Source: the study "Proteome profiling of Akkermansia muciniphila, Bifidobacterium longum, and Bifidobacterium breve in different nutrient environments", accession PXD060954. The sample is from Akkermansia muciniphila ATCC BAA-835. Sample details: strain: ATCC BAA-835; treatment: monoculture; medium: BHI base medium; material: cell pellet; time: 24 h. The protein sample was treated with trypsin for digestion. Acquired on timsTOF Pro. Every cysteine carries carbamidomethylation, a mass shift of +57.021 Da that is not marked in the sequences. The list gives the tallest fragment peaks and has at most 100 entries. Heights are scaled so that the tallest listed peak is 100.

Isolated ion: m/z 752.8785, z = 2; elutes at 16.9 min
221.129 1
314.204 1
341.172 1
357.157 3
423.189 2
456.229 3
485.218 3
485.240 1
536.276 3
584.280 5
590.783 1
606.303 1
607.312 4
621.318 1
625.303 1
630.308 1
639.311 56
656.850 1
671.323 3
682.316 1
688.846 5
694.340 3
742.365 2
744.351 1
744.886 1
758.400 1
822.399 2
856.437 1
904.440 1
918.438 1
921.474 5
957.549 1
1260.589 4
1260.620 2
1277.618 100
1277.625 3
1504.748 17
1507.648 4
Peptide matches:
1. AGVPCVVQSAIEM(+15.99)K, 99%
Molecular formula: C63H109N17O21S2
Calculated mass: 1503.7425 Da
Intensity explained: 50%
Backbone bonds with an ion: 10 of 13
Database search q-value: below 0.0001
Species: Akkermansia muciniphila
Stretches of unproven order: A1-G2, E12-K14
Fragment assignments: y3 (423.189) | y4 (536.276) | y5 (607.312) | y6 (694.340) | y7 (822.399) | y8 (921.474) | y10++ (590.783) | y11 (1277.625) | y11++ (639.311) | y12++ (688.846) | b5 (485.218) | b6 (584.280) | y7-CH4SO (758.400) | y8-NH3 (904.440) | y11-NH3 (1260.589) | y11-H2O++ (630.308) | y12-CH4SO++ (656.850) | precursor-NH3++ (744.351) | precursor (1504.748) | VPC internal (357.157) | VPCV internal (456.229)